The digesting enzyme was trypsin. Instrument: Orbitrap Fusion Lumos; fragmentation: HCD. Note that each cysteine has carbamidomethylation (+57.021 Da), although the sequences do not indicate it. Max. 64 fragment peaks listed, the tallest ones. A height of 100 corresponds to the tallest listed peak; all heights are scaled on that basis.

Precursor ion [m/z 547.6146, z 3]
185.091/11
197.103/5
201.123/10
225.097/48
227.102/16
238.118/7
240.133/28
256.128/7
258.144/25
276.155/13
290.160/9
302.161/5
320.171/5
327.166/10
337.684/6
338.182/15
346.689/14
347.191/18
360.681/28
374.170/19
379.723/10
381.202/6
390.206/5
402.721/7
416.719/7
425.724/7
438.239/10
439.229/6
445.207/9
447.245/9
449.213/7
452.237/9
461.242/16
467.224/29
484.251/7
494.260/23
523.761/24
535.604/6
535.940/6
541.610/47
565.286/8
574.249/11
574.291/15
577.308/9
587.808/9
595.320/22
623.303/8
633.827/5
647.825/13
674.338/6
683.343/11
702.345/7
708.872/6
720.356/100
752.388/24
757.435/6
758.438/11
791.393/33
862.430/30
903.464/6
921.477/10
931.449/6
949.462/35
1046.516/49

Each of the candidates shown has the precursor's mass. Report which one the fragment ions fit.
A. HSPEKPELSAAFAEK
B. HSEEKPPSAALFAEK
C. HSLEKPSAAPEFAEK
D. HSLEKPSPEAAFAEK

C fits best. b and y ion matches: 9 for A, 9 for B, 26 for C and 19 for D.

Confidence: firm, 99%
Labelled peaks: [(276.16, "y2"), (347.19, "y3"), (494.26, "y4"), (623.30, "y5"), (720.36, "y6"), (360.68, "y6++"), (791.39, "y7"), (862.43, "y8"), (949.46, "y9"), (1046.52, "y10"), (523.76, "y10++"), (587.81, "y11++"), (708.87, "y13++"), (752.39, "y14++"), (225.10, "b2"), (338.18, "b3"), (467.22, "b4"), (595.32, "b5"), (346.69, "b6++"), (390.21, "b7++"), (425.72, "b8++"), (921.48, "b9"), (461.24, "b9++"), (574.29, "b11++"), (647.83, "b12++"), (683.34, "b13++"), (258.14, "y2-H2O"), (702.35, "y6-H2O"), (931.45, "y9-H2O"), (320.17, "b3-H2O"), (449.21, "b4-H2O"), (577.31, "b5-H2O"), (337.68, "b6-H2O++"), (381.20, "b7-H2O++"), (416.72, "b8-H2O++"), (903.46, "b9-H2O"), (452.24, "b9-H2O++"), (565.29, "b11-H2O++"), (674.34, "b13-H2O++"), (197.10, "a2"), (439.23, "a4"), (541.61, "parent-H2O+++"), (185.09, "internal-PS"), (201.12, "internal-SL"), (227.10, "internal-PE"), (238.12, "internal-PSA-H2O"), (240.13, "internal-AAP"), (256.13, "internal-PSA"), (327.17, "internal-PSAA"), (374.17, "internal-PEF"), (445.21, "internal-APEF"), (574.25, "internal-PEFAE")]